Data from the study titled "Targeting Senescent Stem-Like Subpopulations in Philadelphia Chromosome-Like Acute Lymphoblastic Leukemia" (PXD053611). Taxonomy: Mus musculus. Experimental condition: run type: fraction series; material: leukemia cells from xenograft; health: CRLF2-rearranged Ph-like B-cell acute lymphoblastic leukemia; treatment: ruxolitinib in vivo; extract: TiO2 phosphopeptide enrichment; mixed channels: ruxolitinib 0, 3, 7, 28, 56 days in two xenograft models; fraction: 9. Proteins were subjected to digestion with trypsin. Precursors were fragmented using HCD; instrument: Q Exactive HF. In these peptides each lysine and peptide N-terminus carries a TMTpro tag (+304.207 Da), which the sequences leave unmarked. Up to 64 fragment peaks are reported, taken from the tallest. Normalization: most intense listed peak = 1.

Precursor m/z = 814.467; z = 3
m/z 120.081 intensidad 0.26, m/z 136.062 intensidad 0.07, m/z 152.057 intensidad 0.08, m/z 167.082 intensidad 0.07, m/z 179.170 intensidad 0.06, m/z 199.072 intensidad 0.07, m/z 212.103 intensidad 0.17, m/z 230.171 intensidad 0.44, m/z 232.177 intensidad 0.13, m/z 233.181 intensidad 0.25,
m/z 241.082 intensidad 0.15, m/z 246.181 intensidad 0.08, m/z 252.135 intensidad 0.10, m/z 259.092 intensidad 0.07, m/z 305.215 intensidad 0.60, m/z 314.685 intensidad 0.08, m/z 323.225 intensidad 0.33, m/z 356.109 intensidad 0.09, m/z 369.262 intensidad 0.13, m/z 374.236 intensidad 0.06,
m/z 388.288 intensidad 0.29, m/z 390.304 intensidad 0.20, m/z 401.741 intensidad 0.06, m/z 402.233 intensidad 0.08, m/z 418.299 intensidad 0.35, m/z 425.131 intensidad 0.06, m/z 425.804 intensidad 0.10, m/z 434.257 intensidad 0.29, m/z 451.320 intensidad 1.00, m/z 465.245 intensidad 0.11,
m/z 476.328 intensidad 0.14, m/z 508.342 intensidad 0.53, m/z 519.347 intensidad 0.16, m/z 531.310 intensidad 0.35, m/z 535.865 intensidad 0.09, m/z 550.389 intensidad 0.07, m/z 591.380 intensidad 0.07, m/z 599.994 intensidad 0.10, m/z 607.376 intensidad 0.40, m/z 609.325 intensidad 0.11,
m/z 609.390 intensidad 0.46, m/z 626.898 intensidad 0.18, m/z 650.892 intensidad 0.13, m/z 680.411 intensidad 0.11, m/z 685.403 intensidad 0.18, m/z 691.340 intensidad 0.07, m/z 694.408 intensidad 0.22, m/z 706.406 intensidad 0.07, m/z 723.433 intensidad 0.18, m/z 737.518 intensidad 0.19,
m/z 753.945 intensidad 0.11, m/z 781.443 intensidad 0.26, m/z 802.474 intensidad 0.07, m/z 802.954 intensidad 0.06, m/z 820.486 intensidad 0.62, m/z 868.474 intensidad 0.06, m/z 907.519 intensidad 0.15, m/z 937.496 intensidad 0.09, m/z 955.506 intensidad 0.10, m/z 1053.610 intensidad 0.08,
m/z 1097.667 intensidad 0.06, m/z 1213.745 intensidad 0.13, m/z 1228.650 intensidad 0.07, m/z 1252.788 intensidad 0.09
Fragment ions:
ion	m/z
Imm-F	120.081
tag ion	305.215
a1	390.304
b1	418.299
y1	451.320
b2	519.347
internal TGK	591.380
y6++	626.898
b4	781.443
internal PNTGK	802.474
b5	868.474
b6-H2O	937.496
b6	955.506
y6	1252.788
Possible identities:
#1 LTFDSSFSPNTGKK: firm
Elemental formula: C92[13C]21H180N20[15N]6O32; Share of listed intensity explained: 30%; Stretches of unproven order: F3-D4, F7-S8, P9-K13